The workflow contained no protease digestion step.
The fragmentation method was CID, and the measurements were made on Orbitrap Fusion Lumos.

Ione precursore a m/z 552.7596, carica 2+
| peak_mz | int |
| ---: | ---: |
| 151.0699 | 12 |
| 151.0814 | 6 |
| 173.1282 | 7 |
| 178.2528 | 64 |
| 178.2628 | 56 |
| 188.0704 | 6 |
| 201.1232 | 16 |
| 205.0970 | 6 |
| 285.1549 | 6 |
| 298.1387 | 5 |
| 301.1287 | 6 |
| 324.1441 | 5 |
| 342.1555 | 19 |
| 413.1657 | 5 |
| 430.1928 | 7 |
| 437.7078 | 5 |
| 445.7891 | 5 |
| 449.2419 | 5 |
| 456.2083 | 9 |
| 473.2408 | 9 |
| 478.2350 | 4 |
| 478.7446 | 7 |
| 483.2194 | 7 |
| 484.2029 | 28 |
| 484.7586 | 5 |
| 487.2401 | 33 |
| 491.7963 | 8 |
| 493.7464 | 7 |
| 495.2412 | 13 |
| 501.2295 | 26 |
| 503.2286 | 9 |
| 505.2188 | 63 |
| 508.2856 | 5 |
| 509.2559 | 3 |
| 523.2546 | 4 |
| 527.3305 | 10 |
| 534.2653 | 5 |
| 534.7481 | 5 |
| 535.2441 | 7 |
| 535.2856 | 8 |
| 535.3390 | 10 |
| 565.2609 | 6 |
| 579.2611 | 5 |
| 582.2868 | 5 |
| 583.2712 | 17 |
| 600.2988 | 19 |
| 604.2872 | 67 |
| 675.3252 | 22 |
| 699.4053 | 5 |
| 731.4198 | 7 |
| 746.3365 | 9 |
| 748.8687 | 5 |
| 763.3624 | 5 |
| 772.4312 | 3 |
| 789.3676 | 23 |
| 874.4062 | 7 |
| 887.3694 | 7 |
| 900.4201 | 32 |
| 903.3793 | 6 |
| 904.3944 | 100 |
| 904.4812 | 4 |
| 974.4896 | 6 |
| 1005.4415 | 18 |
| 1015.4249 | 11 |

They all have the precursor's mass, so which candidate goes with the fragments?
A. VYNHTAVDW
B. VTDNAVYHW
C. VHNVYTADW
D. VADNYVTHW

Answer B: VTDNAVYHW.

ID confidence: secure, 99%
Interpreted peaks:
173.13 a2
201.12 b2
205.10 y1
285.15 internal NAV
298.14 b3-H2O
301.13 internal YH
324.14 y2-H2O
342.16 y2
413.17 b4-NH3
430.19 b4
483.22 b5-H2O
484.20 b5-NH3
501.23 b5
503.23 y8²⁺
505.22 y3
582.29 b6-H2O
583.27 b6-NH3
600.30 b6
604.29 y4
675.33 y5
746.34 b7-NH3
763.36 b7
789.37 y6
887.37 y7-NH3
900.42 b8
904.39 y7
1005.44 y8